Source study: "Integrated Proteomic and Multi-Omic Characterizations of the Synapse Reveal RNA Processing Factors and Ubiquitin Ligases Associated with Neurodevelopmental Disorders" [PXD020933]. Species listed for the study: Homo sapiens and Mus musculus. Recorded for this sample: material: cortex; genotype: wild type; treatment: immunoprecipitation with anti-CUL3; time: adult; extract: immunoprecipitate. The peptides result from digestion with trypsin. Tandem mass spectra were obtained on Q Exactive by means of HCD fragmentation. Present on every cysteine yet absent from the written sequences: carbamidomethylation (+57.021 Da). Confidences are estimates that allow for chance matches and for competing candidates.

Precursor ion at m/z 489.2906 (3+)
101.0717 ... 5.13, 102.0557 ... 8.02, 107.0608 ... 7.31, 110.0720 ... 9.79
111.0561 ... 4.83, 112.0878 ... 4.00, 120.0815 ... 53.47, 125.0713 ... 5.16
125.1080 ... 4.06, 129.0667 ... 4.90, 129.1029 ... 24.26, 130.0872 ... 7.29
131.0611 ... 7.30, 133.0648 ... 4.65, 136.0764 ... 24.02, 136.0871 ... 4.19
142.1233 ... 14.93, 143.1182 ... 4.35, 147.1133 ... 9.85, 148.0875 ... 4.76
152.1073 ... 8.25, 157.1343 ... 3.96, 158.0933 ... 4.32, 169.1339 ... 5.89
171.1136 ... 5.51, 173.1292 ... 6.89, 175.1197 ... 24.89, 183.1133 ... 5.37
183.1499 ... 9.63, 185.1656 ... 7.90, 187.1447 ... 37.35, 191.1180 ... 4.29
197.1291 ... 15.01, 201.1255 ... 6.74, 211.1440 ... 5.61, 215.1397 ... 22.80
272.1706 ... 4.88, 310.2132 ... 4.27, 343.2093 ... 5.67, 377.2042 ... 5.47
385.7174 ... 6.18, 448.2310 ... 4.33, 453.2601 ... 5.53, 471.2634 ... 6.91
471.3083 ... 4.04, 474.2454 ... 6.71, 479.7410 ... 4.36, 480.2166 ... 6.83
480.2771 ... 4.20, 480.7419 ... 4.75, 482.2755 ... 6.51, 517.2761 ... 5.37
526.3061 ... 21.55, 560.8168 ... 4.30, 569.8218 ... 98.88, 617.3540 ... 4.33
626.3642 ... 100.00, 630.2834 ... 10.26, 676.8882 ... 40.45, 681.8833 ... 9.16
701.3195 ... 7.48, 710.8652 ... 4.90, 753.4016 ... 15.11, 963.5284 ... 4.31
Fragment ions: 175.1197 y1; 517.2761 y5; 385.7174 y7++; 526.3061 y10++; 569.8218 y11++; 626.3642 y12++; 676.8882 y13++; 215.1397 b2; 158.0933 y1-NH3; 753.4016 y7-NH3; 377.2042 y7-NH3++; 482.2755 y9-NH3++; 560.8168 y11-H2O++; 617.3540 y12-H2O++; 197.1291 b2-H2O; 310.2132 b3-H2O; 187.1447 a2; 173.1292 IS-CO internal; 183.1133 IS-H2O internal; 183.1499 PL-CO internal; 201.1255 IS internal; 211.1440 PL internal; 112.0878 Imm-R-NH3
Best candidate: LTISAPLPRPTSGR
Confidence in the match: 0.99
Other candidates: nothing close
Modified residues: none
Share of listed intensity explained: 57%
Backbone bonds with an ion: 7 of 13
From protein: Dynamin-3 (Dnm3, Q8BZ98)
Position in protein: 774-787
Measured neutral mass: 1464.850 Da